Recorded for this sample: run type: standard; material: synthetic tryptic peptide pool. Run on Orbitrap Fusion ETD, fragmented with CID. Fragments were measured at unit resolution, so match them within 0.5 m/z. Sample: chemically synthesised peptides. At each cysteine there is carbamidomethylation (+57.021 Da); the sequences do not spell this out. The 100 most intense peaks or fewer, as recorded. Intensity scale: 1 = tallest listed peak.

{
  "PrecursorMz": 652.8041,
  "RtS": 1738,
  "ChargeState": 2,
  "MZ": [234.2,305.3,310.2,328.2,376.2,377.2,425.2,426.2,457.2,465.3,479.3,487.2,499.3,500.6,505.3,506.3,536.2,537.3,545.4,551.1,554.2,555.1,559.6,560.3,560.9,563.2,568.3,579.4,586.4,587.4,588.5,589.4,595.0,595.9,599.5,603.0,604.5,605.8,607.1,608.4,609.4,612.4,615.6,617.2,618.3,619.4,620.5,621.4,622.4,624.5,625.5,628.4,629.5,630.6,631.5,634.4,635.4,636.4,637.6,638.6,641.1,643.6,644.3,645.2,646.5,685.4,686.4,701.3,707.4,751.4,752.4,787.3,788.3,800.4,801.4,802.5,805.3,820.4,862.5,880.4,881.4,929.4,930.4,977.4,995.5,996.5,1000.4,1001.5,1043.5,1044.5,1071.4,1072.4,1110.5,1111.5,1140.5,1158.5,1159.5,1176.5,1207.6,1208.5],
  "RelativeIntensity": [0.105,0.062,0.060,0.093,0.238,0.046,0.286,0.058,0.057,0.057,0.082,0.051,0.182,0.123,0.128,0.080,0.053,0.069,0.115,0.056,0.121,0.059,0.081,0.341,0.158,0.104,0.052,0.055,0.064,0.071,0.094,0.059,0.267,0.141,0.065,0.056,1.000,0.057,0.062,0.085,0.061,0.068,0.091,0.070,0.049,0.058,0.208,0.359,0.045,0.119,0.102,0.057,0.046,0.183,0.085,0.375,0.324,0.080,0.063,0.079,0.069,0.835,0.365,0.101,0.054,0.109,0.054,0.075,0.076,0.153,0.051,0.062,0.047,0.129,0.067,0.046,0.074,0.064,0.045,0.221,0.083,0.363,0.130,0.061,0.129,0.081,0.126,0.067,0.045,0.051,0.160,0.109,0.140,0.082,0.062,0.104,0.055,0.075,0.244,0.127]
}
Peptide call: PPDDEFVEAASK
Confidence: 99%
Alternatives: none found
Mods: none; Monoisotopic mass: 1303.5932 Da; Cleavages seen: 11 of 11; Measured neutral mass: 1303.594 Da; Peptide ends: one end was not made by the enzyme; Order not shown by the fragments: none
Assignments:
y2: 234.2
y3: 305.3
b3: 310.2
y4: 376.2
y4 isotope: 377.2
b4: 425.2
b4 isotope: 426.2
y5-18: 487.2
y5: 505.3
b5-18: 536.2
b5: 554.2
b5 isotope: 555.1
y6-18: 586.4
y6-17: 587.4
y6 or y11^2: 604.5
precursor-18^2: 643.6
b6: 701.3
y7: 751.4
y7 isotope: 752.4
b7: 800.4
b7 isotope: 801.4
y8-18: 862.5
y8: 880.4
y8 isotope: 881.4
b8: 929.4
b8 isotope: 930.4
y9-18: 977.4
y9: 995.5
y9 isotope: 996.5
b9: 1000.4
b9 isotope: 1001.5
a10: 1043.5
b10: 1071.4
b10 isotope: 1072.4
y10: 1110.5
y10 isotope: 1111.5
b11-18: 1140.5
b11: 1158.5
b11 isotope: 1159.5
y11: 1207.6
y11 isotope: 1208.5